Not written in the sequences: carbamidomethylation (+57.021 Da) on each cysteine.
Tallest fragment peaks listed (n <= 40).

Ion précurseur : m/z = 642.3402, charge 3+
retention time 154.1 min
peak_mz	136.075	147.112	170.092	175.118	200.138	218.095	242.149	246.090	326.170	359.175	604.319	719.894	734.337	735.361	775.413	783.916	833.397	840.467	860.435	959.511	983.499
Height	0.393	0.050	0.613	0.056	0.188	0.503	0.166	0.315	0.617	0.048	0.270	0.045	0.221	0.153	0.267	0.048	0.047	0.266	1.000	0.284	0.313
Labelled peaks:
147.112	y1+ +K
983.499	y9+
719.894	y13++
783.916	y14++ +Q
840.467	y15++ +I
246.090	b2+ +NM
359.175	b3+ +I
775.413	y14-NH3++
218.095	a2+
136.075	Y immonium
Suggested sequence: NMIQVDLKGTTLQ(deam)YATK, 80%
Precursor neutral mass: 1923.999 Da

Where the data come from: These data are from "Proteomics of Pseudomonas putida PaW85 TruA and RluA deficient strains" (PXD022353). Sample: Pseudomonas putida KT2440. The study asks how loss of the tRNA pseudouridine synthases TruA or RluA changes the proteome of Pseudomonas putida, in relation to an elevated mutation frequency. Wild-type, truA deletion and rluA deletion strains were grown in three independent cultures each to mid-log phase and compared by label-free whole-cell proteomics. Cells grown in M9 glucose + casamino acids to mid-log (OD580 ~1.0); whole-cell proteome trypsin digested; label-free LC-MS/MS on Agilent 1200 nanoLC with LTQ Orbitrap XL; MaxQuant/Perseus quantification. Sample details: strain: PaW85 (KT2440 isogenic); material: whole cells; genotype: rluA deletion; medium: M9 glucose + casamino acids; time: mid-log phase. The peptides result from digestion with trypsin. The mass spectrometer used for acquisition was LTQ Orbitrap XL.